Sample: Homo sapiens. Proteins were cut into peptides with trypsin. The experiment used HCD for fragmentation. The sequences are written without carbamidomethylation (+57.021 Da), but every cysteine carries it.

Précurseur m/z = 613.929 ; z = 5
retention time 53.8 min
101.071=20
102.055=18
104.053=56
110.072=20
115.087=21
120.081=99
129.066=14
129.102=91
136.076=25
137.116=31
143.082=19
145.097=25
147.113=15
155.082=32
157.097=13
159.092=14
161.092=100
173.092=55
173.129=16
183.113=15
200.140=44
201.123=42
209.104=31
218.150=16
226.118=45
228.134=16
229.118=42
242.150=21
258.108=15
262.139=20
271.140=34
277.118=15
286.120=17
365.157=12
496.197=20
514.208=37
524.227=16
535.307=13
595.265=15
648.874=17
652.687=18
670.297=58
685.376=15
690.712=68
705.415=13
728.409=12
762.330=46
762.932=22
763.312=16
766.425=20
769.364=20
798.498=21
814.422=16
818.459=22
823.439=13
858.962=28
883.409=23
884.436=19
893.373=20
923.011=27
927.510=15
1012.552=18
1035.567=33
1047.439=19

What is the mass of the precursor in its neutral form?
The calculation (m/z − 1.00728) × 5 returns 3064.609 Da.

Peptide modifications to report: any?
No modification to report.

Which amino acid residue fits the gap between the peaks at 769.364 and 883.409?
Gap 114.045: asparagine (N), residue mass 114.043.

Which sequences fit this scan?
AHSSMVGVNLPQKAGGFLMKKELNYFAK (99%)

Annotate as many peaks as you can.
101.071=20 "imm(Q)"
102.055=18 "imm(E)"
104.053=56 "imm(M)"
110.072=20 "imm(H)"
115.087=21 "n/a"
120.081=99 "imm(F)"
129.066=14 "int. AG"
129.102=91 "y1-18"
136.076=25 "imm(Y)"
137.116=31 "n/a"
143.082=19 "n/a"
145.097=25 "n/a"
147.113=15 "y1"
155.082=32 "n/a"
157.097=13 "int. VG"
159.092=14 "n/a"
161.092=100 "n/a"
173.092=55 "n/a"
173.129=16 "n/a"
183.113=15 "y3^2+"
200.140=44 "y2-18"
201.123=42 "y2-17"
209.104=31 "b2"
218.150=16 "y2"
226.118=45 "int. PQ"
228.134=16 "int. NL"
229.118=42 "n/a"
242.150=21 "n/a"
258.108=15 "n/a"
262.139=20 "n/a"
271.140=34 "int. GVN"
277.118=15 "n/a"
286.120=17 "n/a"
365.157=12 "b4-18"
496.197=20 "b5-18"
514.208=37 "b5"
524.227=16 "n/a"
535.307=13 "n/a"
595.265=15 "b6-18"
648.874=17 "n/a"
652.687=18 "n/a"
670.297=58 "b7"
685.376=15 "n/a"
690.712=68 "y18^3+"
705.415=13 "n/a"
728.409=12 "y19^3+"
762.330=46 "n/a"
762.932=22 "n/a"
763.312=16 "n/a"
766.425=20 "y12^2+"
769.364=20 "b8"
798.498=21 "n/a"
814.422=16 "n/a"
818.459=22 "y22^3+"
823.439=13 "y14^2+"
858.962=28 "y15^2+"
883.409=23 "b9"
884.436=19 "n/a"
893.373=20 "n/a"
923.011=27 "y16^2+"
927.510=15 "n/a"
1012.552=18 "y8"
1035.567=33 "y18^2+"
1047.439=19 "n/a"

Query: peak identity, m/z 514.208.
The identity of the m/z 514.208 peak is b5: the first 5 residues (AHSSM), charge 1+.